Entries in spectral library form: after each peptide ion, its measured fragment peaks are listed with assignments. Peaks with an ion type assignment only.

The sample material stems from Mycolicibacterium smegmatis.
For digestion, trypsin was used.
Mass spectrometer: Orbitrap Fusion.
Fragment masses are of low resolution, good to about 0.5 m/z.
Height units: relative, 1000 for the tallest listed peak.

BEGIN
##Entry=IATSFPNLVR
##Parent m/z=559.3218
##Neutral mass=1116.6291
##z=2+
Mass | relative abundance | ion
----- | ----- | -----
120.21 | 63 | immonium F
157.20 | 294 | a2 or y1-H2O
175.13 | 137 | y1
185.13 | 389 | b2
268.10 | 36 | b3-H2O
274.17 | 32 | y2
286.16 | 88 | b3
299.86 | 150 | y5 2+
373.34 | 95 | b4 or y6 2+
484.26 | 98 | y4-NH3
492.29 | 74 | a5
493.86 | 196 | y9-H2O 2+
501.34 | 60 | y4
581.34 | 103 | y5-NH3
598.38 | 1000 | y5
745.56 | 256 | y6
746.38 | 93 | y6 iso1
832.49 | 349 | y7
833.57 | 67 | y7 iso1
933.58 | 555 | y8
934.63 | 199 | y8 iso1
986.60 | 34 | y9-H2O
987.62 | 63 | y9-NH3
1004.53 | 241 | y9
1005.56 | 31 | y9 iso1
END
Assignment confidence: very high

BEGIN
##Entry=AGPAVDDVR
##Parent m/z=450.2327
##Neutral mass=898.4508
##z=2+
Mass | relative abundance | ion
----- | ----- | -----
129.09 | 137 | b2
175.17 | 221 | y1
226.14 | 251 | b3
257.19 | 66 | y2-NH3
274.20 | 1000 | y2
297.24 | 84 | b4
386.29 | 164 | y7 2+
389.27 | 158 | y3
487.22 | 34 | y4-NH3
504.22 | 204 | y4
505.24 | 34 | y4 iso1
603.40 | 415 | y5
604.37 | 91 | y5 iso1
674.36 | 639 | y6
675.37 | 135 | y6 iso1
771.45 | 93 | y7
END
Assignment confidence: very high

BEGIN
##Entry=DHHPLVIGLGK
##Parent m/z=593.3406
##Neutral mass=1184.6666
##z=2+
Mass | relative abundance | ion
----- | ----- | -----
129.11 | 468 | y1-H2O
147.07 | 214 | y1
186.23 | 175 | y2-H2O
204.12 | 426 | y2
225.18 | 161 | a2
253.12 | 1000 | b2
299.11 | 483 | y3-H2O
372.28 | 518 | b3-H2O
390.23 | 406 | b3
467.30 | 343 | y9 2+
699.57 | 257 | y7
796.58 | 499 | y8
797.66 | 257 | y8 iso1
869.36 | 131 | b8
870.35 | 92 | b8 iso1
933.62 | 130 | y9
END
Assignment confidence: very high

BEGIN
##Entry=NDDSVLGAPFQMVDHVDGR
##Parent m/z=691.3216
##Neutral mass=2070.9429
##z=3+
Mass | relative abundance | ion
----- | ----- | -----
157.11 | 376 | y1-H2O
213.07 | 580 | b2-NH3
230.13 | 400 | b2
232.20 | 436 | y2
345.13 | 305 | b3
414.19 | 358 | b4-H2O
583.29 | 253 | y5
651.08 | 1000 | y11 2+
698.46 | 260 | y6
771.69 | 420 | y14 2+
928.40 | 231 | y8
END
Assignment confidence: very high

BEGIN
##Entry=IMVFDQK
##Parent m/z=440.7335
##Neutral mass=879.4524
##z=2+
Mass | relative abundance | ion
----- | ----- | -----
120.20 | 279 | immonium F
129.14 | 683 | y1-H2O
147.10 | 282 | y1
217.20 | 1000 | a2
245.16 | 223 | b2
257.18 | 442 | y2-H2O
258.11 | 555 | y2-NH3
275.24 | 327 | y2
344.33 | 152 | b3
373.24 | 127 | y3-NH3
390.12 | 386 | y3
537.36 | 347 | y4
538.20 | 109 | y4 iso1
636.32 | 266 | y5
637.29 | 127 | y5 iso1
767.41 | 305 | y6
END
Assignment confidence: very high